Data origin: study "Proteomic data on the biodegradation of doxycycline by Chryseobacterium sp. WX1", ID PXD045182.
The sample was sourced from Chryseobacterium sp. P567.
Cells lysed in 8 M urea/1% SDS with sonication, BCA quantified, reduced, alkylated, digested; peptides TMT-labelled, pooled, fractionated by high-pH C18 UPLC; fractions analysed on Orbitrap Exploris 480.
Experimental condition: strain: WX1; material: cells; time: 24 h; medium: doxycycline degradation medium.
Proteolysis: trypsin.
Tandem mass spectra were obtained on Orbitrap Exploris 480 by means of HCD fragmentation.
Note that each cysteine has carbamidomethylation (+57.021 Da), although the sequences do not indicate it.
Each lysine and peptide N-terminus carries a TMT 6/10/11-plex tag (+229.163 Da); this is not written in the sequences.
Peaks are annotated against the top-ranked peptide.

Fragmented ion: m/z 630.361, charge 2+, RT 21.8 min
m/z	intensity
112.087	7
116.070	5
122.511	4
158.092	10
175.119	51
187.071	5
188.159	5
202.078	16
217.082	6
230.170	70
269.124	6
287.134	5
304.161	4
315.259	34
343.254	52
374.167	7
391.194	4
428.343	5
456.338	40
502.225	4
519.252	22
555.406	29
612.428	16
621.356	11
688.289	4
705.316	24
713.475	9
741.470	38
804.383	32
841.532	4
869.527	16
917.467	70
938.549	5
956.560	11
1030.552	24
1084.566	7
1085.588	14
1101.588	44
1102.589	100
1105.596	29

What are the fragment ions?
112.087 imm(R-NH3)
158.092 y1-NH3
175.119 y1
187.071 int GE
217.082 int SE
230.170 tag ion
287.134 y2-NH3
304.161 y2
315.259 a1
343.254 b1
374.167 y3-NH3
391.194 y3
428.343 a2
456.338 b2
502.225 y4-NH3
519.252 y4
555.406 b3
612.428 b4
621.356 prec-H2O++
688.289 y6-NH3
705.316 y6
713.475 a5
741.470 b5
804.383 y7
841.532 a6
869.527 b6
917.467 y8
938.549 b7-H2O
956.560 b7

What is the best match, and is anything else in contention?
IIVGEQSER (confidence 99%)

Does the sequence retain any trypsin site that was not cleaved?
Missed sites: 0.

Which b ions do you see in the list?
b1, b2, b3, b4, b5, b6 and b7.

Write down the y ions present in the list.
y1, y2, y3, y4, y6, y7 and y8.

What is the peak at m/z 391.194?
The signal at m/z 391.194 is annotated y3: the last 3 residues (SER), charge 1+.